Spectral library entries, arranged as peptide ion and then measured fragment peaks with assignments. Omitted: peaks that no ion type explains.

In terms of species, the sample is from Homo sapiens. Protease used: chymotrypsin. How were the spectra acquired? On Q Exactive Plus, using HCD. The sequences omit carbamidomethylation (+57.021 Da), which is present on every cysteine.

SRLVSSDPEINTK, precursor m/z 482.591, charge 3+
102.055  19 <Imm-E>;
129.102  100 <y1-H2O>;
130.086  12 <y1-NH3>;
351.195  74 <y6++>;
362.205  8 <y3>;
456.292  29 <b4>;
475.286  20 <y4>;
543.324  11 <b5>;
604.334  33 <y5>;
612.348  14 <b6-H2O>;
630.359  9 <b6>;
701.382  42 <y6>;
745.382  55 <b7>
Confidence: very strong

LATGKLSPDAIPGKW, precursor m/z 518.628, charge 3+
157.133  37 <a2>;
159.092  28 <Imm-W>;
185.128  23 <b2>;
205.096  8 <y1>;
244.136  22 <y4++>;
283.176  54 <internal PGK>;
333.191  11 <y2>;
390.212  7 <y3>;
400.254  7 <internal TGKL>;
433.241  6 <b9-H2O++>;
468.759  7 <b10-H2O++>;
469.258  8 <b10-H2O++ isotope>;
487.265  100 <y4>;
600.348  7 <y5>;
865.472  6 <b9-H2O>;
883.481  19 <b9>;
936.508  12 <b10-H2O>;
954.522  32 <b10>
Confidence: very strong

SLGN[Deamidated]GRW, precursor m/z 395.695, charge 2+
173.128  100 <a2>;
201.123  12 <b2>;
205.097  1 <y1>;
344.169  1 <y2-NH3>;
386.178  3 <internal GN[Deamidated]GR>;
418.219  18 <y3>;
533.246  6 <y4>;
573.244  3 <y5-NH3>;
590.267  82 <y5>
Confidence: very strong